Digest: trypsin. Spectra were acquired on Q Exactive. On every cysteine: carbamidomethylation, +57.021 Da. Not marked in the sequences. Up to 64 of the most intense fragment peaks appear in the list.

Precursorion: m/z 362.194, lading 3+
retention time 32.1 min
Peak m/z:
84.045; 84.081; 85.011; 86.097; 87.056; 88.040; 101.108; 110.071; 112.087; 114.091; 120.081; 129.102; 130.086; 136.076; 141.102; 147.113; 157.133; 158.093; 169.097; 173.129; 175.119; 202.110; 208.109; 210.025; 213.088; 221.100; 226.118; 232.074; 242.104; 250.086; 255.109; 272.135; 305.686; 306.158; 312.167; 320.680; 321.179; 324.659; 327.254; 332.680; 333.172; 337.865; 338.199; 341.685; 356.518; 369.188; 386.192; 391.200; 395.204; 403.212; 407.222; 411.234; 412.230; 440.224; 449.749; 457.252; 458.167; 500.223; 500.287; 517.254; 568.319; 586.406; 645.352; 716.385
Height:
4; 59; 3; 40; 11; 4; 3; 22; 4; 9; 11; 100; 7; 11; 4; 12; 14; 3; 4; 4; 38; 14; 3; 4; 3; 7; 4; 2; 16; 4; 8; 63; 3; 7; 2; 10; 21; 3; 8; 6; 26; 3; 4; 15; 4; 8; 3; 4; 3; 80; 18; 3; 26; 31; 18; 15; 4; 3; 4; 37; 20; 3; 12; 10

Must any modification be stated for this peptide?
No.

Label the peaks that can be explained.
- 175.119: y1 +R
- 306.158: y2 +M
- 403.212: y3 +P
- 202.110: y3^2
- 517.254: y4 +N
- 645.352: y5 +K
- 716.385: y6 +A
- 407.222: y7^2 +P
- 272.135: b2 +RD
- 369.188: b3 +P
- 440.224: b4 +A
- 568.319: b5 +K
- 341.685: b6^2 +N
- 158.093: y1-NH3
- 500.223: y4-NH3
- 255.109: b2-NH3
- 332.680: b6-H2O^2
- 333.172: b6-NH3^2
- 412.230: a4
- 356.518: precursor-NH3^3
- 141.102: internal-PA-CO
- 169.097: internal-PA
- 213.088: internal-DP
- 411.234: internal-PAKN
- 84.081: immonium K-NH3
- 87.056: immonium N
- 88.040: immonium D
- 101.108: immonium K
- 112.087: immonium R-NH3

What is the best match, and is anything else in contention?
RDPAKNPMR [0.99]

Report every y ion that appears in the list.
y1, y2, y3, y4, y5, y6 and y7.

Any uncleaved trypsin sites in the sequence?
Uncut after R1 and K5; total 2.